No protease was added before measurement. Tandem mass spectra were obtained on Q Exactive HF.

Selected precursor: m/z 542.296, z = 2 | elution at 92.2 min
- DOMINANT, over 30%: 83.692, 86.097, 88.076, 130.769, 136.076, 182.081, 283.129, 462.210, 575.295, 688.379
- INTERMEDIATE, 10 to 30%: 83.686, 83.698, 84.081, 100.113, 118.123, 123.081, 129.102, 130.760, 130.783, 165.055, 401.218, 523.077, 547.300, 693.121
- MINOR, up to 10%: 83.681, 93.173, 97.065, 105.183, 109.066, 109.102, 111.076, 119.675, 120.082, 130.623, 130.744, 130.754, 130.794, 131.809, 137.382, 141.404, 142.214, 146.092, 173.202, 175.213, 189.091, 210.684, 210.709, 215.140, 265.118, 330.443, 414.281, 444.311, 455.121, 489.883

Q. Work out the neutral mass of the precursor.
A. Take the m/z, subtract 1.00728, multiply what remains by 2, and you get 1082.577 Da.

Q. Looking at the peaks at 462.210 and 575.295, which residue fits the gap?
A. Peak-to-peak difference 113.085; matches leucine or isoleucine (L/I), residue mass 113.084.

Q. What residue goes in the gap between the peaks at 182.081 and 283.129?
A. They sit 101.048 apart, and that matches threonine (T) (residue mass 101.048).

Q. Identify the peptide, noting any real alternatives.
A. {"(-17.03)-QVHNLLLTY": "99%"}

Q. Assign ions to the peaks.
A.
| m/z | ion |
|---|---|
| 86.097 | imm. L/I |
| 136.076 | imm. Y |
| 182.081 | y1 |
| 215.140 | internal LT |
| 265.118 | y2-H2O |
| 283.129 | y2 |
| 462.210 | b4 |
| 547.300 | a5 |
| 575.295 | b5 |
| 688.379 | b6 |

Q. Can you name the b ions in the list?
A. b4, b5 and b6.

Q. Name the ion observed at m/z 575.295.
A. Assignment for m/z 575.295: b5, i.e. the first 5 residues (QVHNL), charge 1+.